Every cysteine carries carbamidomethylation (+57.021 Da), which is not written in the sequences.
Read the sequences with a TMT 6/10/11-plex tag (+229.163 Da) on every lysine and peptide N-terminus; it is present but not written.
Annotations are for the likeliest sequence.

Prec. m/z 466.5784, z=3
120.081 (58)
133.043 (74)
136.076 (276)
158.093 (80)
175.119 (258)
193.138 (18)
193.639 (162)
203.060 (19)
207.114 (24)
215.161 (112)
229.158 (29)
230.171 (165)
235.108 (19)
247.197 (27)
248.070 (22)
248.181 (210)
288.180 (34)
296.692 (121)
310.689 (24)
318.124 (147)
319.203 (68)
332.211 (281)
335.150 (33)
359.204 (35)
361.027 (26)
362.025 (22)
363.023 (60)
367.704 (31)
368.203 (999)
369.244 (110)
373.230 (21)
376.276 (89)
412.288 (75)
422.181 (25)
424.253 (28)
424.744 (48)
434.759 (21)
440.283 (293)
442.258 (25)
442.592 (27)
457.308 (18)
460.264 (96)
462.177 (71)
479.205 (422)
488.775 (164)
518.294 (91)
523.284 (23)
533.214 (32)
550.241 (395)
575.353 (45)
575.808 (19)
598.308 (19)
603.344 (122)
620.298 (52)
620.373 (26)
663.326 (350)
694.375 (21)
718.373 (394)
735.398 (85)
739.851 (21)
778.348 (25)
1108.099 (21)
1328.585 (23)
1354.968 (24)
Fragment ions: 133.04 (immonium C(cam)), 136.08 (immonium Y), 158.09 (y1-NH3), 175.12 (y1), 193.64 (b1++), 207.11 (int. AY-CO), 229.16 (b2++), 230.17 (whole tag), 235.11 (int. AY), 248.07 (int. SC), 310.69 (b3++), 318.12 (y2-NH3), 335.15 (y2), 368.20 (b4++), 422.18 (y3), 424.74 (b5++), 440.28 (b2-NH3), 457.31 (b2), 460.26 (b6++), 462.18 (y4-NH3), 479.21 (y4), 488.78 (b7++), 523.28 (b8-H2O++), 533.21 (y5-NH3), 550.24 (y5), 603.34 (b3-NH3), 620.37 (b3), 663.33 (y6), 718.37 (b4-NH3), 735.40 (b4), 778.35 (y7)
Ranking:
  RAYDLAGSCR (0.99)
Mods: only the fixed ones
Theoretical neutral mass: 1396.7084 Da
Precursor error: +3.5 ppm
Share of listed intensity explained: 73%
Bond coverage: 9 of 9
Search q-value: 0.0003
From protein: DNA topoisomerase 2-beta (TOP2B, Q02880)
Protein's organism: Homo sapiens
Order not fixed by the main ion series: none

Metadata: The sample was prepared from Homo sapiens. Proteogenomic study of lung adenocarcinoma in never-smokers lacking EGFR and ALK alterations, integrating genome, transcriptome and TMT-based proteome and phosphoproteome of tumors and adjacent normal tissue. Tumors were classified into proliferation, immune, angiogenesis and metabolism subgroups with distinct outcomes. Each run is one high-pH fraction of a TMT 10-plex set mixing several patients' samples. Sample conditions: material: lung tissue; clinical group: never-smoker lung adenocarcinoma without EGFR or ALK alteration; extract: tryptic peptides, high-pH reversed-phase fraction, global proteome; fraction: 12. Proteins were digested with trypsin. MS instrument: Q Exactive | fragmentation: HCD.